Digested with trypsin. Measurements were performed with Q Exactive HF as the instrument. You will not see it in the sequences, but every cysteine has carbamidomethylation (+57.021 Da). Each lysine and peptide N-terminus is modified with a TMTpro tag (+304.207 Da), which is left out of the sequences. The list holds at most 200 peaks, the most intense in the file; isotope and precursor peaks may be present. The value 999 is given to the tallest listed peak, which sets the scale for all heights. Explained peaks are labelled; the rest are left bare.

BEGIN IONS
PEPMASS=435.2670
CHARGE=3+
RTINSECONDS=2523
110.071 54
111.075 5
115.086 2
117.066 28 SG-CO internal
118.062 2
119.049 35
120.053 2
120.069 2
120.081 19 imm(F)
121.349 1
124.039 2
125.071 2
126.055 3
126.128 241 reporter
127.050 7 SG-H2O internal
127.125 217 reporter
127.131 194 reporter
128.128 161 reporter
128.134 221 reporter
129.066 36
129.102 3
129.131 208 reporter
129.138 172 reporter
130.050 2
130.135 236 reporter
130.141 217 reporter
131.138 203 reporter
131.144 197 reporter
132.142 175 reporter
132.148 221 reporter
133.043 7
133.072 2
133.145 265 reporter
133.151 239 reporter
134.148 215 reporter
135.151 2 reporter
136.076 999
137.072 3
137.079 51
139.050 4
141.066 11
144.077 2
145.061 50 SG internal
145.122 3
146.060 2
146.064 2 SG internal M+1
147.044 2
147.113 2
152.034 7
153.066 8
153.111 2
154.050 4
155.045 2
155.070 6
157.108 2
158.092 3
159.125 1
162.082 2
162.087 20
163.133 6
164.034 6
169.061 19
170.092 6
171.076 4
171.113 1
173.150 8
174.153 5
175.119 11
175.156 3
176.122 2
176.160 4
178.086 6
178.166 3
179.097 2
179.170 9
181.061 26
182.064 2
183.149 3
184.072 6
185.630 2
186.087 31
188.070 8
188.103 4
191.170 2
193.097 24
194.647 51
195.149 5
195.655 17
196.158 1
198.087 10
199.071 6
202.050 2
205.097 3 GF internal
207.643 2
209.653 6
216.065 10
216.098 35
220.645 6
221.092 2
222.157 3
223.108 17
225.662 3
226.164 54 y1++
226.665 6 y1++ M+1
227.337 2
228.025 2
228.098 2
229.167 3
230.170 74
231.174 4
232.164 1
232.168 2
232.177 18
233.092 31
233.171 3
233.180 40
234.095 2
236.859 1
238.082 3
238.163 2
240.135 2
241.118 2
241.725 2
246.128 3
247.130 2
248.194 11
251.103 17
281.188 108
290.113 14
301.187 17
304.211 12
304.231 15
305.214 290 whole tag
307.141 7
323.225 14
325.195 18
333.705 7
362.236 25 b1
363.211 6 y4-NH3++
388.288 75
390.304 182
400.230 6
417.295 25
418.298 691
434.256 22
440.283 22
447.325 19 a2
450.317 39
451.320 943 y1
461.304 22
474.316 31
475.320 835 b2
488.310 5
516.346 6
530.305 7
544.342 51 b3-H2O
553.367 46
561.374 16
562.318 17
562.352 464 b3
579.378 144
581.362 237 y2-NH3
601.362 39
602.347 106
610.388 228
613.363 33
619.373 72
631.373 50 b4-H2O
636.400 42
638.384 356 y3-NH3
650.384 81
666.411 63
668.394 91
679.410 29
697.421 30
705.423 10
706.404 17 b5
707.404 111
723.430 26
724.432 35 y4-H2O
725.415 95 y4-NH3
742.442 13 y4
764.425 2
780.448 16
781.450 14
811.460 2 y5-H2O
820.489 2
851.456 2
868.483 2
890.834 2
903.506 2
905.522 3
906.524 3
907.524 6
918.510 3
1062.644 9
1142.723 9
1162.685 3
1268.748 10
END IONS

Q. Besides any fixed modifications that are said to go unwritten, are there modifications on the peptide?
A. Negative.

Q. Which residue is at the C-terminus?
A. Lysine, written K.

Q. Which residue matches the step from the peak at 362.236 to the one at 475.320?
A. A difference of 113.084 is observed; it matches leucine or isoleucine (L/I), residue mass 113.084.

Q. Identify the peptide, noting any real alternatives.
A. GLSSGFK - 0.85; or none of these - 0.15

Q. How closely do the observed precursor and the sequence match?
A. Compared with the calculated m/z (435.2670), the error amounts to -0.1 ppm.

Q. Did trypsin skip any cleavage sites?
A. None.

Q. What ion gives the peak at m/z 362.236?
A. Assignment for m/z 362.236: b1, i.e. the first residue (G), charge 1+.